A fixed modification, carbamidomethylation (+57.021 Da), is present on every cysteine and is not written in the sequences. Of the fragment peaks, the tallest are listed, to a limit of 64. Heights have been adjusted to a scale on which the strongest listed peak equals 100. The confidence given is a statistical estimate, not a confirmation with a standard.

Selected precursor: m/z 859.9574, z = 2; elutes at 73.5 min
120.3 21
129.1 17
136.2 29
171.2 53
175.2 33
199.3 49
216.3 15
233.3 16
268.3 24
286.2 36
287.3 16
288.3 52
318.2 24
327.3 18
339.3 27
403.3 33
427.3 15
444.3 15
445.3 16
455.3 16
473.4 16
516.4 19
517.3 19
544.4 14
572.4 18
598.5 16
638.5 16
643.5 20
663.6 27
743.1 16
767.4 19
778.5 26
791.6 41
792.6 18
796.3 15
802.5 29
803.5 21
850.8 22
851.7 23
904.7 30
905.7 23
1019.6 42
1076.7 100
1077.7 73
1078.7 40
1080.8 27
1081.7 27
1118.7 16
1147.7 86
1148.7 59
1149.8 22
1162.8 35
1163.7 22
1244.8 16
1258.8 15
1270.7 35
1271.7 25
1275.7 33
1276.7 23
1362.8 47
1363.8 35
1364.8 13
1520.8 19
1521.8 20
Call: VVSASQAGDIQFLDLR
Probability correct: 99%
Molecular formula: C75H123N21O25
Calculated mass: 1717.8999 Da
Precursor error: +0.2 ppm
Explained intensity: 62%
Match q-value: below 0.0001
Peak annotations: 120.3: imm(F); 171.2: a2; 175.2: y1; 199.3: b2; 268.3: b3-H2O; 286.2: b3; 288.3: y2; 339.3: b4-H2O; 403.3: y3; 427.3: b5-NH3; 444.3: b5; 516.4: y4; 544.4: a6; 572.4: b6; 638.5: y11++; 643.5: b7; 663.6: y5; 791.6: y6; 792.6: y6 iso1; 904.7: y7; 1019.6: y8; 1076.7: y9; 1077.7: y9 iso1; 1147.7: y10; 1148.7: y10 iso1; 1258.8: y11-NH3; 1275.7: y11; 1276.7: y11 iso1; 1362.8: y12; 1363.8: y12 iso1; 1520.8: y14; 1521.8: y14 iso1

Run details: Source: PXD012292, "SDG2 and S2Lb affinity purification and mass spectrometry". The sample material stems from Arabidopsis thaliana. Cleavage enzyme: trypsin. Which instrument? Orbitrap Fusion. The fragment scans are low resolution (about ±0.5 m/z).